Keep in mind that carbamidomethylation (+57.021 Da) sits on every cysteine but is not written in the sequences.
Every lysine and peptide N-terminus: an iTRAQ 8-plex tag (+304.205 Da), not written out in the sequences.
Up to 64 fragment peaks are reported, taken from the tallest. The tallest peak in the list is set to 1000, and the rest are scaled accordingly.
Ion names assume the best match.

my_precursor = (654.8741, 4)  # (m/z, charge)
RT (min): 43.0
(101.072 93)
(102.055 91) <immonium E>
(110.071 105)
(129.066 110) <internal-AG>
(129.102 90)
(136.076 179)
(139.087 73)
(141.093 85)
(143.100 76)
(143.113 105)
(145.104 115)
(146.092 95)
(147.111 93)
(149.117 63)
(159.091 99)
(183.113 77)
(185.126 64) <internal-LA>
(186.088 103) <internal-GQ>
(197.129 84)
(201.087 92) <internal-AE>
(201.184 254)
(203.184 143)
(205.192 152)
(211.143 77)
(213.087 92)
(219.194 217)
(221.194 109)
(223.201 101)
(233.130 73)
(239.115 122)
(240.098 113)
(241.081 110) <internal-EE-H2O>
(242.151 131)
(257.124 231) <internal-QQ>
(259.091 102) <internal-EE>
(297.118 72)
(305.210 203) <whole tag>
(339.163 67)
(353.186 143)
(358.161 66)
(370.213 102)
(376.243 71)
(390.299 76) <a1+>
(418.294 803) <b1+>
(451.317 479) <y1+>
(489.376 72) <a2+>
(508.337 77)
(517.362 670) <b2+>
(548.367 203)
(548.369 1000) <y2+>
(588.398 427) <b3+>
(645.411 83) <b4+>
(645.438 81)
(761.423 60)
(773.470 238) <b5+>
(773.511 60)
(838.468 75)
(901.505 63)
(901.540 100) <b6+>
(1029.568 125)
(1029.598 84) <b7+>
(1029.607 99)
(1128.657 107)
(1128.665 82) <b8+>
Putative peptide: LVAGQQQVLQQLAEEEPK [0.99]
Mods: only the fixed ones; Formula: C101[13C]14H194N30[15N]2O36; Mass error: -2.7 ppm; Bond coverage: 10 of 17; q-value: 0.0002; Residues whose order the peaks leave open: L9-E16

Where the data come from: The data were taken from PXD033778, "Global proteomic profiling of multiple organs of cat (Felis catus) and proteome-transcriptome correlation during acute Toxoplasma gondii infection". The sample originates from Felis catus. Peptides were generated by digestion with trypsin. Measured on TripleTOF 5600.